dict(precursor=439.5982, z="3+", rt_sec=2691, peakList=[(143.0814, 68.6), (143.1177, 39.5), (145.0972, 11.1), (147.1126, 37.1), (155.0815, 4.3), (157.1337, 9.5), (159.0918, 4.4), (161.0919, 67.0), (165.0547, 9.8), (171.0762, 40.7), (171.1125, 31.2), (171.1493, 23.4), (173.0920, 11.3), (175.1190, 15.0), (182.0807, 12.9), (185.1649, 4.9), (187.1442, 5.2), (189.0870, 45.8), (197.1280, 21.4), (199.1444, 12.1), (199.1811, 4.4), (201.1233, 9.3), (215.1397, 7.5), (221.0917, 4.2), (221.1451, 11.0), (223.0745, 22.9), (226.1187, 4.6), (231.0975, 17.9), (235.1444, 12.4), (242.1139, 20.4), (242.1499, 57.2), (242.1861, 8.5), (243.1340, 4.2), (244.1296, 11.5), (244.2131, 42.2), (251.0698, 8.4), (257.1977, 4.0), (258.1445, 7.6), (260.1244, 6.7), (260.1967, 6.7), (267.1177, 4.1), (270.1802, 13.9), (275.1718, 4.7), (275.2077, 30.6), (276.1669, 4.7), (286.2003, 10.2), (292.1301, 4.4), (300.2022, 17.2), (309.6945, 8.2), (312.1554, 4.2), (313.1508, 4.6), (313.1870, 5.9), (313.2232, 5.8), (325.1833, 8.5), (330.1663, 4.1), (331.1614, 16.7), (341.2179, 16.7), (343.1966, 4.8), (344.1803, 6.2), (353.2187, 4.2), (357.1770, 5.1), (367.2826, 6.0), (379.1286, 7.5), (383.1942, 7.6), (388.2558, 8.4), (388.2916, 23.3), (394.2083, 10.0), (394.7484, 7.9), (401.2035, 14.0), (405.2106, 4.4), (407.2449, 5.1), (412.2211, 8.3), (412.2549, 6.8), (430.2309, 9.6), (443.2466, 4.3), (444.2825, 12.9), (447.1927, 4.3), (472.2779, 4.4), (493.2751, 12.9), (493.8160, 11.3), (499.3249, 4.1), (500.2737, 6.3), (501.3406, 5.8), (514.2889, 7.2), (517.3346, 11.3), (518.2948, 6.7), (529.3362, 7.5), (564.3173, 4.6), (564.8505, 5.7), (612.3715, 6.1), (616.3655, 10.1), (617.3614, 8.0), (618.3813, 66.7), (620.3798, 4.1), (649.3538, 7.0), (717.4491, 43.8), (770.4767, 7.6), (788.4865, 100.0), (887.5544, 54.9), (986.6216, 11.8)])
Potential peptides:
1. STAAVVAVTEIKK 99%
Modifications: none
Chemical formula: C58H105N15O19
Calculated mass: 1315.7711 Da
Cleavages seen: 11 of 12
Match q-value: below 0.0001
Neutral mass: 1315.773 Da
What each peak is: y1 (147.1126); y2 (275.2077); y3 (388.2916); y4 (517.3346); y5 (618.3813); y5 2+ (309.6945); y6 (717.4491); y7 (788.4865); y7 2+ (394.7484); y8 (887.5544); y8 2+ (444.2825); y9 (986.6216); y9 2+ (493.8160); y10 2+ (529.3362); y11 2+ (564.8505); b2 (189.0870); b3 (260.1244); b4 (331.1614); b5 (430.2309); y2-H2O (257.1977); y4-H2O (499.3249); y7-H2O (770.4767); b2-H2O (171.0762); b3-H2O (242.1139); b4-H2O (313.1508); b5-H2O (412.2211); a2 (161.0919); internal-AA (143.0814); internal-AV-CO (143.1177); internal-TA-CO (145.0972); internal-TA-H2O (155.0815); internal-AV (171.1125); internal-VV-CO (171.1493); internal-TA (173.0920); internal-VV (199.1444); internal-VT (201.1233); internal-EI-CO (215.1397); internal-TAA-H2O (226.1187); internal-TE (231.0975); internal-AAV (242.1499); internal-IK (242.1861); internal-EI (243.1340); internal-TAA (244.1296); internal-AVV (270.1802); internal-VTE-H2O (312.1554); internal-VTE (330.1663); internal-AAVV (341.2179); internal-TAAV (343.1966); internal-TEI (344.1803); internal-AVTE (401.2035); internal-VTEI (443.2466); internal-TEIK (472.2779)

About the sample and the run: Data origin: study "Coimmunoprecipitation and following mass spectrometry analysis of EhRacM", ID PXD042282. The sample originates from Entamoeba histolytica HM-1:IMSS. The sample: strain: HM-1:IMSS; material: trophozoites; genotype: empty vector (pEhEx-HA mock); treatment: DSP crosslinking; medium: BIS medium; extract: anti-HA co-immunoprecipitation eluate. Cleavage enzyme: trypsin. Measured on Orbitrap Fusion Lumos.